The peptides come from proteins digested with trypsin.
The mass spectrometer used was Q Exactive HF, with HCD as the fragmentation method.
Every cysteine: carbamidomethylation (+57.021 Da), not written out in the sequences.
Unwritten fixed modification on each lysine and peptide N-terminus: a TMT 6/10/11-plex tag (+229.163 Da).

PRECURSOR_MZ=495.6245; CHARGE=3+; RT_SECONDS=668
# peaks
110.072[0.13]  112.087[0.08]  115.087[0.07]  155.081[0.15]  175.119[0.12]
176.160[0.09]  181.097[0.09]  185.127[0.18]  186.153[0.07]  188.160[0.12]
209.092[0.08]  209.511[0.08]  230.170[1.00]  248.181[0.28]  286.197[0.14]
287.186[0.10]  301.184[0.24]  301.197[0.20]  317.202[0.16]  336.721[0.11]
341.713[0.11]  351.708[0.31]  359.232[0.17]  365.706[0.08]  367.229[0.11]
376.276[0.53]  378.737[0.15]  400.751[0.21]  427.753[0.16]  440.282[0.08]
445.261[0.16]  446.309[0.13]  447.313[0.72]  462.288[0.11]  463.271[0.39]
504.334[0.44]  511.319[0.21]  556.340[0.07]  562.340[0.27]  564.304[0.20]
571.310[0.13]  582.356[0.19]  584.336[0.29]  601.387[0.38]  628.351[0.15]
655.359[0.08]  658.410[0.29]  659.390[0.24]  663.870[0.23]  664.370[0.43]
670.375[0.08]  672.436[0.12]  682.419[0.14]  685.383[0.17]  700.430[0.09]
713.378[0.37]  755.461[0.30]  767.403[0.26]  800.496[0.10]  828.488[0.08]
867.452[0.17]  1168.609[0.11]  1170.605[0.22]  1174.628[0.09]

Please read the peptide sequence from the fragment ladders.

The precursor at m/z 495.6245, charge 3+, has a neutral mass of 1483.852 Da.

y fragments, read from the C-terminus, starting with one water and one proton (19.018):
y1 376.276: +357.258 = K(+229.16)
y2 447.313: +71.037 = A
y3 504.334: +57.021 = G
y4 601.387: +97.053 = P
y5 658.410: +57.023 = G
y6 755.461: +97.051 = P
What remains between the final y ion and the whole peptide (MH+)? 729.40 = an unread stretch

b-ion series, N-terminus onward, starting at 1.007 (a proton):
b1 317.202: +316.195 = S with the terminal +229.16
b2 445.261: +128.059 = Q

Between the cleavages of b 445.261 and y 755.461, by the precursor mass: 285.14 = a gap that may be E + R, or V + W (this step gives no order)

These steps get as far as SQ<gap 285.14>PGPGAK, leaving the gaps open.

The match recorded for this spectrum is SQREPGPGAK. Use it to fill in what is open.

285.14: RE, 285.144 by calculation
Peptide mass: 1483.851 Da (calculated).

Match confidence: 99%
Peak labels: {"tag ion": 230.17, "y2+": 447.31, "y1+": 376.28, "y3+": 504.33, "y4+": 601.39, "b4-NH3+": 713.38, "y6+": 755.46, "y5+": 658.41, "b3-NH3+": 584.34, "b3++": 301.18, "y4++": 301.20, "b6-NH3+": 867.45, "b1+": 317.20, "b2+": 445.26, "imm(R-NH3)": 112.09, "b4++": 365.71}